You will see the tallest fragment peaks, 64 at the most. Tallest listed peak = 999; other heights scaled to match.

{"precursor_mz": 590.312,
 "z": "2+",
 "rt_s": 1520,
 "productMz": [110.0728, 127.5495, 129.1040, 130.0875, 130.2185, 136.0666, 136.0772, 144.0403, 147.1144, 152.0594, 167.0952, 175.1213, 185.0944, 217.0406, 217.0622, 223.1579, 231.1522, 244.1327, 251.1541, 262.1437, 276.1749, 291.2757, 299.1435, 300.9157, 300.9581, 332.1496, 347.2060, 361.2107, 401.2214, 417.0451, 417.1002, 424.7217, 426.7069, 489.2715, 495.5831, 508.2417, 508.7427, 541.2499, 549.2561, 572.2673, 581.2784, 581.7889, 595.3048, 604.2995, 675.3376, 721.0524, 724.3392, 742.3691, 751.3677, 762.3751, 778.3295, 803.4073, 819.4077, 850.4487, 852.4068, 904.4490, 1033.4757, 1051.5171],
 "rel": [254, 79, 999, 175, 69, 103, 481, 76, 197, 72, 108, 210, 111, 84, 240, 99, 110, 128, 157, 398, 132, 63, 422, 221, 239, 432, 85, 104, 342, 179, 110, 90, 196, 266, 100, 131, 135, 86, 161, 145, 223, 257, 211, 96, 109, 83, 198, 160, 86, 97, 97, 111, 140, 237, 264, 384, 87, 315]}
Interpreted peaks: 129.10 [y1-H2O] | 130.09 [y1-NH3] | 147.11 [y1] | 244.13 [y2-H2O] | 262.14 [y2] | 276.17 [b2] | 361.21 [y3] | 489.27 [y5] | 508.74 [b10-NH3++] | 604.30 [y6] | 675.34 [y7] | 819.41 [b8] | 904.45 [y9] | 1051.52 [y10]
Leading candidate: KFTQADGAVDK
Conf.: high
Not ruled out: none
Mods: none; Elemental formula: C51H82N14O18; Theoretical neutral mass: 1178.5932 Da; Share of listed intensity explained: 33%; Bonds covered: 8 of 10; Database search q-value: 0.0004; Neutral mass: 1178.609 Da; Order not fixed by the main ion series: T3-Q4, G7-A8

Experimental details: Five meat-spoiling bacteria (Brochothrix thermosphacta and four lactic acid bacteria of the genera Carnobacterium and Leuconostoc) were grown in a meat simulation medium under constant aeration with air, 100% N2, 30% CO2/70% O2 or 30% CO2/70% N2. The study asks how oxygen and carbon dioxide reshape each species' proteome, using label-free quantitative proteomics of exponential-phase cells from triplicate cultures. Sample details: material: bacterial cells; medium: meat simulation medium; time: exponential growth phase. Digestion of the proteins employed trypsin. The mass spectrometer used was Q Exactive HF-X, with HCD as the fragmentation method.